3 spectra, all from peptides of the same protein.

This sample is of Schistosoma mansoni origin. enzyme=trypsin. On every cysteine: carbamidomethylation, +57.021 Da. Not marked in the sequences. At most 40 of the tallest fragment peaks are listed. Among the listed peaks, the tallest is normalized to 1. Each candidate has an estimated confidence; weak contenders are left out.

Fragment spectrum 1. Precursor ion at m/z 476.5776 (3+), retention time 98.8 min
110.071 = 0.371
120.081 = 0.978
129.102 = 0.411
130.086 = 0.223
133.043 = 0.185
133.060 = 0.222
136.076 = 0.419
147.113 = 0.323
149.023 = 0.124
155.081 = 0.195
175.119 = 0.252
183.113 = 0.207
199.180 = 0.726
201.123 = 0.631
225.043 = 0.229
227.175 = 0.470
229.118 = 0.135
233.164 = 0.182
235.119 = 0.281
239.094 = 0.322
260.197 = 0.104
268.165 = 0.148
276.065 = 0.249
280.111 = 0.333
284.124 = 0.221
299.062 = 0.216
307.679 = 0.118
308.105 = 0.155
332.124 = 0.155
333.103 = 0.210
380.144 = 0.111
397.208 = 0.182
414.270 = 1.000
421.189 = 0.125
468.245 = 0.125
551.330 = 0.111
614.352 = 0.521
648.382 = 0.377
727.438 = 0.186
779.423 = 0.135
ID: LDCFLMPHPGLK
Certainty: confident, 99%
Fragment ions: 147.113 = y1 | 260.197 = y2 | 414.270 = y4 | 551.330 = y5 | 648.382 = y6 | 779.423 = y7 | 229.118 = b2 | 129.102 = y1-H2O | 130.086 = y1-NH3 | 201.123 = a2 | 268.165 = int(PGL) | 421.189 = int(CFL) | 110.071 = immonium H | 120.081 = immonium F | 133.043 = immonium C(cam)

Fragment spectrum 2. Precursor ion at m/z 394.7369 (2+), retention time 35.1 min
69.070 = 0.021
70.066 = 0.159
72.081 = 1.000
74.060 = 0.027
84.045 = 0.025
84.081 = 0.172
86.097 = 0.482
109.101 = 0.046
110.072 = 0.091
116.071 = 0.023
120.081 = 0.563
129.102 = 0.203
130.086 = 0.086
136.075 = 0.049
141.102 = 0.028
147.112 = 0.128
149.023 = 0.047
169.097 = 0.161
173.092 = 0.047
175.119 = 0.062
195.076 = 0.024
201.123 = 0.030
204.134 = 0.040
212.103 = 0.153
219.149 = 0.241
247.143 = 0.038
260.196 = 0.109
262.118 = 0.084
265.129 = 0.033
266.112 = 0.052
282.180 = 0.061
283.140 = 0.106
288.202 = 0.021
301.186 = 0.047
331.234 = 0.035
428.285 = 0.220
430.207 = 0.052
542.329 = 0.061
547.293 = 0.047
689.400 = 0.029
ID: VFNPAIK
Certainty: confident, 99%
Fragment ions: 147.112 = y1 | 260.196 = y2 | 331.234 = y3 | 428.285 = y4 | 542.329 = y5 | 689.400 = y6 | 247.143 = b2 | 129.102 = y1-H2O | 130.086 = y1-NH3 | 219.149 = a2 | 141.102 = int(PA-CO) | 169.097 = int(PA) | 212.103 = int(NP) | 262.118 = int(FN) | 282.180 = int(PAI) | 283.140 = int(NPA) | 430.207 = int(FNPA) | 70.066 = immonium P | 72.081 = immonium V | 84.081 = immonium K-NH3 | 86.097 = immonium L/I | 120.081 = immonium F

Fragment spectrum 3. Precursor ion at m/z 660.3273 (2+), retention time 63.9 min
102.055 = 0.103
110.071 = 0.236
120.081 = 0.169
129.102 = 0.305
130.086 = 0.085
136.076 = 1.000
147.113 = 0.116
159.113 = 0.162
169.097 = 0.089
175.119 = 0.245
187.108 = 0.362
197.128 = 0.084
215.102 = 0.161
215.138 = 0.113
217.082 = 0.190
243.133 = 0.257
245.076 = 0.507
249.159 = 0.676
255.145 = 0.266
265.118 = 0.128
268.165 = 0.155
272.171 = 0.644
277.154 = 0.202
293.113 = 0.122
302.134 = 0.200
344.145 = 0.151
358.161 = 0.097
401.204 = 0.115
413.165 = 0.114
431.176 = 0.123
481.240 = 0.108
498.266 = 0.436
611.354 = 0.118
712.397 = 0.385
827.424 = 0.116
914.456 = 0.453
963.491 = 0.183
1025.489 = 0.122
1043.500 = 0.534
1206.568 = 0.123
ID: IYESDTLPEPR
Certainty: confident, 99%
Fragment ions: 175.119 = y1 | 272.171 = y2 | 498.266 = y4 | 611.354 = y5 | 712.397 = y6 | 827.424 = y7 | 914.456 = y8 | 1043.500 = y9 | 1206.568 = y10 | 277.154 = b2 | 255.145 = y2-NH3 | 481.240 = y4-NH3 | 1025.489 = y9-H2O | 249.159 = a2 | 197.128 = int(TL-H2O) | 215.138 = int(TL) | 217.082 = int(ES) | 265.118 = int(YE-CO) | 293.113 = int(YE) | 102.055 = immonium E | 136.076 = immonium Y

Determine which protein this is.
Putative atlastin (G4VPP5).

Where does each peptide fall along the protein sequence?
LDCFLMPHPGLK (242-253), IYESDTLPEPR (313-323), VFNPAIK (496-502).

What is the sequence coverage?
The peptides include 30 of the 525 residues of the protein (6%).